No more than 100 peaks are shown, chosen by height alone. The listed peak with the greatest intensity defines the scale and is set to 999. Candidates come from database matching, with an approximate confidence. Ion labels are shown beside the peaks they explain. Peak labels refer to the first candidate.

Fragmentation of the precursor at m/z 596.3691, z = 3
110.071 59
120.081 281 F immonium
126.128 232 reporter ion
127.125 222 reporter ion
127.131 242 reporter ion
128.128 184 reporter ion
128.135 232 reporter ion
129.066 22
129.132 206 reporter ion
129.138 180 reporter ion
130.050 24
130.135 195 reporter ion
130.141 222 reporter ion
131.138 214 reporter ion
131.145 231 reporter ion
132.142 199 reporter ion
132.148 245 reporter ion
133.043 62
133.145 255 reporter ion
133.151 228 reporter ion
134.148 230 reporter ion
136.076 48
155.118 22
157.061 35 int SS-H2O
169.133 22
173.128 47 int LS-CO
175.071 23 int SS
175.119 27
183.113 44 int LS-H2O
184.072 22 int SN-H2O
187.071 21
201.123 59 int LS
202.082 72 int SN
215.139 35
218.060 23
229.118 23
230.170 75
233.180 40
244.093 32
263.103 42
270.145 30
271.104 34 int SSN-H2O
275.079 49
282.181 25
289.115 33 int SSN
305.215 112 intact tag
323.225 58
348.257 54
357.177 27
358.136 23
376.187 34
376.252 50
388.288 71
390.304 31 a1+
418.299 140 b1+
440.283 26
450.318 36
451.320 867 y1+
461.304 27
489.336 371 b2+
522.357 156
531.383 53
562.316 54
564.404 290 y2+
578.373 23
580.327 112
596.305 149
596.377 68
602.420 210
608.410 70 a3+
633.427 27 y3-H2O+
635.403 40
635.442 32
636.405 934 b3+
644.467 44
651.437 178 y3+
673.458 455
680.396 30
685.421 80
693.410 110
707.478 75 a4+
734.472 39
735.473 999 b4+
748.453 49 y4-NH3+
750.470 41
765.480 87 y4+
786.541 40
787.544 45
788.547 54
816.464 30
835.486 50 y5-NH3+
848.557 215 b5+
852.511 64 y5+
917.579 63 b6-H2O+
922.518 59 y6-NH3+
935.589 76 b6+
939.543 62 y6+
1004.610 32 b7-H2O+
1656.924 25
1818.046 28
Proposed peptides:
* (+304.21)-LAFVLSSNSLK(+304.21) (firm)
Modified residues: a TMTpro tag on the N-terminus and a TMTpro tag on K11; Calculated mass: 1786.0850 Da; Mass error: +0.3 ppm; Intensity explained: 75%; Cleavages seen: 10 of 10; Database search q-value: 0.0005; Measured neutral mass: 1786.085 Da

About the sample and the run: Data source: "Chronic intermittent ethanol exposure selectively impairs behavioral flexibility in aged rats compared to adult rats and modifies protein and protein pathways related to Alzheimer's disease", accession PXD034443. The sample under study is from Rattus norvegicus. The sample: material: hippocampus; time: young adult (8 weeks old at start); tmt mix: ethanol gavage and water gavage rats; fraction: 4. The digesting enzyme was trypsin. Data acquired on Q Exactive HF.